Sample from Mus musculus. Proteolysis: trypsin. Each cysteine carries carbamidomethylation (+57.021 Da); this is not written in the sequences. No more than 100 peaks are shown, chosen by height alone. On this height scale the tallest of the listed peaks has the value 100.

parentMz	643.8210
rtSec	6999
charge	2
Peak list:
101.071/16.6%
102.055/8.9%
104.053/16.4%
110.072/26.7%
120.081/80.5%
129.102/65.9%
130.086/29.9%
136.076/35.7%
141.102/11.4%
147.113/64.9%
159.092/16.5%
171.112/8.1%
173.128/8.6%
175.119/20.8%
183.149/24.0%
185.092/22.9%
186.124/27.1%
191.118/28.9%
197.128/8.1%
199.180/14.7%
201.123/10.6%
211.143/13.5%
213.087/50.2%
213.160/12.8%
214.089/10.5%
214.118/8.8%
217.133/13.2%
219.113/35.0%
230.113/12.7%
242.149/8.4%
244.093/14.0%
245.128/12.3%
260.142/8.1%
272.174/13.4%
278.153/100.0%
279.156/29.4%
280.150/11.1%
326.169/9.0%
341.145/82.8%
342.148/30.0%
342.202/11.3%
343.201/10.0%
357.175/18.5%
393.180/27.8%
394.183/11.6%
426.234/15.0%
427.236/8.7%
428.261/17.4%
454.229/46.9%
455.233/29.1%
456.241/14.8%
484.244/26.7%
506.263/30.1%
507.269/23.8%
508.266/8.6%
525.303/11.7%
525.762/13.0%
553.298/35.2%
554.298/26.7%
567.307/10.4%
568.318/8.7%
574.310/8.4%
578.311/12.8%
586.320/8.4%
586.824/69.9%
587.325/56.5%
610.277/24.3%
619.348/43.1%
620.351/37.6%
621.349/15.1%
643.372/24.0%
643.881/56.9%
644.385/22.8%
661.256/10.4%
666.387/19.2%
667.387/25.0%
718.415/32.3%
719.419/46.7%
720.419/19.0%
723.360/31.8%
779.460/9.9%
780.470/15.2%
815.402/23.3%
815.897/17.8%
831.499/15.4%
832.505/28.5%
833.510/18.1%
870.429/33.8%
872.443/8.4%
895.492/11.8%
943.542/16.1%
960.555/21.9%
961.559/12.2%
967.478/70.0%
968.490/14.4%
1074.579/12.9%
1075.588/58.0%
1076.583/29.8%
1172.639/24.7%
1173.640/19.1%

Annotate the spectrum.
175.119 = y1 +R, 610.277 = y4 +CQF, 723.360 = y5 +L, 870.429 = y6 +F, 967.478 = y7 +P, 484.244 = y7^2, 219.113 = b2 +FA, 525.762 = y8-H2O^2, 191.118 = a2, 101.071 = Imm-Q, 120.081 = Imm-F, 968.490 = y7+i

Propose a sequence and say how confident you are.
FATPFLCQFR
P(correct): 0.99
Likely also present: IPDQLVILDMK (2+, m/z 642.86): 147.113 = y1, 211.143 = b2, 278.153 = y2, 326.169 = b3, 393.180 = y3, 454.229 = b4, 506.263 = y4, 619.348 = y5, 718.415 = y6, 779.460 = b7, 831.499 = y7, 1074.579 = y9